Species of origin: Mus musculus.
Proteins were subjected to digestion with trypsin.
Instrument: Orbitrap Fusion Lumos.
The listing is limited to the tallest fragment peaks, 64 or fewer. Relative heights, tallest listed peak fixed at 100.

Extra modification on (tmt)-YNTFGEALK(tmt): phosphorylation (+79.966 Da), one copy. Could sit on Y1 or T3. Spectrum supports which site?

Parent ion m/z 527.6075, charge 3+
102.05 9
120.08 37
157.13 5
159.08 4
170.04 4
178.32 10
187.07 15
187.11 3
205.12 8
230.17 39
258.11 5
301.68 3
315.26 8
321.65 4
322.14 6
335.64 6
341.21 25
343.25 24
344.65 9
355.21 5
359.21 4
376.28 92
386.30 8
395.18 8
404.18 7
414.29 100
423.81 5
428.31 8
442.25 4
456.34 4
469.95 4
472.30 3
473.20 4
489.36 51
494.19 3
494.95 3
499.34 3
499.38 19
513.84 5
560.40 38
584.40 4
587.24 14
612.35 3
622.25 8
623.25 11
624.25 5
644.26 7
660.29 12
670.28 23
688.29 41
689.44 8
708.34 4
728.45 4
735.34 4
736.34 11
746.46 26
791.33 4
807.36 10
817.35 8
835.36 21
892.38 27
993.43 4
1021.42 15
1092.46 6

Site assignment: Y1 ((tmt)-Y(ph)NTFGEALK(tmt)). What is seen for b1 at 473.20 and b2 at 587.24 fits Y1 and does not fit T3.

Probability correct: 99%
Fragment assignments: 102.05 is E immonium | 120.08 is F immonium | 159.08 is internal GE-CO | 187.07 is internal GE | 230.17 is intact tag | 258.11 is internal GEA | 376.28 is y1 | 473.20 is b1 | 489.36 is y2 | 494.95 is parent-H3PO4 3+ | 560.40 is y3 | 587.24 is b2 | 660.29 is a3 | 670.28 is b3-H2O | 688.29 is b3 | 689.44 is y4 | 728.45 is y5-H2O | 746.46 is y5 | 807.36 is a4 | 817.35 is b4-H2O | 835.36 is b4 | 892.38 is b5 | 993.43 is a6 | 1021.42 is b6 | 1092.46 is b7